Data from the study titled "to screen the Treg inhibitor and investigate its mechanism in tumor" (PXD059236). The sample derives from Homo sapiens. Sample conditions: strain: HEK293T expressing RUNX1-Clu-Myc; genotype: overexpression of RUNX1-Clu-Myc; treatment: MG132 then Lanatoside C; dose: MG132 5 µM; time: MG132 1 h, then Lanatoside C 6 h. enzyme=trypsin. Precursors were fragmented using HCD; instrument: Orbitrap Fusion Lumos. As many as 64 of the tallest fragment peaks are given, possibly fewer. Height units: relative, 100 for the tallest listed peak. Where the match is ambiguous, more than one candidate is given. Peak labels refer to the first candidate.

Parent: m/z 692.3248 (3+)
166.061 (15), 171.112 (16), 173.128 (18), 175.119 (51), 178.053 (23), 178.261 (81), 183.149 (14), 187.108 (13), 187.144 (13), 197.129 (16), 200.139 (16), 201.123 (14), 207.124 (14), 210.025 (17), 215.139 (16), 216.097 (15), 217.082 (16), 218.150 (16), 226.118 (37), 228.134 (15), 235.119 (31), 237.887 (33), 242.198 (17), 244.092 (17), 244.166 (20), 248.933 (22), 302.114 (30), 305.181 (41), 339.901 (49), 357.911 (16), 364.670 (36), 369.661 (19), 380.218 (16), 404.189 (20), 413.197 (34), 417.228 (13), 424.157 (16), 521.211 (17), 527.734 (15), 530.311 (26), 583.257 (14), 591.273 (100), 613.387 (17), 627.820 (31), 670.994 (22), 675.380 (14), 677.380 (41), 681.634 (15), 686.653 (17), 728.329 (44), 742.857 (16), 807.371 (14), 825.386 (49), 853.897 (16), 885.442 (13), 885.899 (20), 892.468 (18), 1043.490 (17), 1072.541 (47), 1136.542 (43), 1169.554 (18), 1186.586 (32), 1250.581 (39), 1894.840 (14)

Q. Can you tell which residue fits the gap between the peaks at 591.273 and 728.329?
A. They sit 137.056 apart, and that matches histidine (H) (residue mass 137.059).

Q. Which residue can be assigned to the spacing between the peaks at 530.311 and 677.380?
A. Gap: 147.069 | Match: phenylalanine (F) | Residue mass: 147.068

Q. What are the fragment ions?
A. y_2 (218.150) | y_3 (305.181) | y_6 (591.273) | y_7 (728.329) | y_7²⁺ (364.670) | y_8 (825.386) | y_8²⁺ (413.197) | y_10²⁺ (527.734) | b_3 (417.228) | b_4 (530.311) | b_5 (677.380) | b_7 (892.468) | b_9 (1136.542) | b_10 (1250.581) | b_12²⁺ (742.857) | b_15²⁺ (885.899) | y_2-H2O (200.139) | y_2-NH3 (201.123) | y_8-H2O (807.371) | y_8-H2O²⁺ (404.189) | b_9-CH4SO (1072.541) | b_10-CH4SO (1186.586) | a_2 (242.198) | precursor-CH4SO³⁺ (670.994) | precursor-NH3³⁺ (686.653) | internal PH-CO (207.124) | internal TN (216.097) | internal PH (235.119) | internal NE (244.092) | internal HGND (424.157) | internal PHGND (521.211)

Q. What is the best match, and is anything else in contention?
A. RIM[+15.9949]LFTNEDNPHGNDSAK [confident]

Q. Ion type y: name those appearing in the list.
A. y2, y3, y6, y7, y8 and y10.

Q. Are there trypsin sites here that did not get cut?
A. The missed-cleavage count is 1, with no cut after R1.

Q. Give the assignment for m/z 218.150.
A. You are looking at y_2 at m/z 218.150, which corresponds to the last 2 residues (AK), charge 1+.